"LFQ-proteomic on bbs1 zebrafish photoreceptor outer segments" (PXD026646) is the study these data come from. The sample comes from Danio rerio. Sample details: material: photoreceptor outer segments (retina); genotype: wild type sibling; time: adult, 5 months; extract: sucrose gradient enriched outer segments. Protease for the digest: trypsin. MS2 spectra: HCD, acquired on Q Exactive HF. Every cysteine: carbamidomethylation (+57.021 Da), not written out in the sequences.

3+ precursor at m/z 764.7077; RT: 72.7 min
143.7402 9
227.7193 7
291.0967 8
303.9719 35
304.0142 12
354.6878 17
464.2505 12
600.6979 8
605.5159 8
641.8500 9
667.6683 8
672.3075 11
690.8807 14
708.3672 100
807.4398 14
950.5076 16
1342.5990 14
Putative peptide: VHQINLSGTPDCYVPFSTTR - 60%
Precursor neutral mass: 2291.101 Da
Explained peaks:
143.7402 9 unassigned
227.7193 7 unassigned
291.0967 8 unassigned
303.9719 35 unassigned
304.0142 12 unassigned
354.6878 17 y6++
464.2505 12 y4
600.6979 8 unassigned
605.5159 8 unassigned
641.8500 9 unassigned
667.6683 8 unassigned
672.3075 11 unassigned
690.8807 14 unassigned
708.3672 100 y6
807.4398 14 y7
950.5076 16 b9
1342.5990 14 y11